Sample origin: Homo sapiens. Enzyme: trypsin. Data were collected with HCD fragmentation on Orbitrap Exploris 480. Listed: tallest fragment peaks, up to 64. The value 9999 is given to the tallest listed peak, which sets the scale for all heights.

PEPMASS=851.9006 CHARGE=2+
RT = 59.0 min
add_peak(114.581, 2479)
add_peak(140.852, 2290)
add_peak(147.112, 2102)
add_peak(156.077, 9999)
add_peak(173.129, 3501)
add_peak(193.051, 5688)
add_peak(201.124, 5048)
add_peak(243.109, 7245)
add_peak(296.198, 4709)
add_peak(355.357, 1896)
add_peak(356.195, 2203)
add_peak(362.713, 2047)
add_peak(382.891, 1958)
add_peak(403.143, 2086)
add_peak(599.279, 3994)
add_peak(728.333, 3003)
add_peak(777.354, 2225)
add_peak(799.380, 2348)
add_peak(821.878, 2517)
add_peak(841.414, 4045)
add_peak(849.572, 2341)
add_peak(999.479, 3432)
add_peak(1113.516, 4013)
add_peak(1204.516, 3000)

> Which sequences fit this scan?
- ISIEM[+15.9949]NGTLEDQLSH, probability 0.99

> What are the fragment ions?
y1 = 156.08; a2 = 173.13; b2 = 201.12; y2 = 243.11; b3-H2O = 296.20; y3 = 356.20; y5 = 599.28; y6 = 728.33; y7 = 841.41; y9 = 999.48; y10 = 1113.52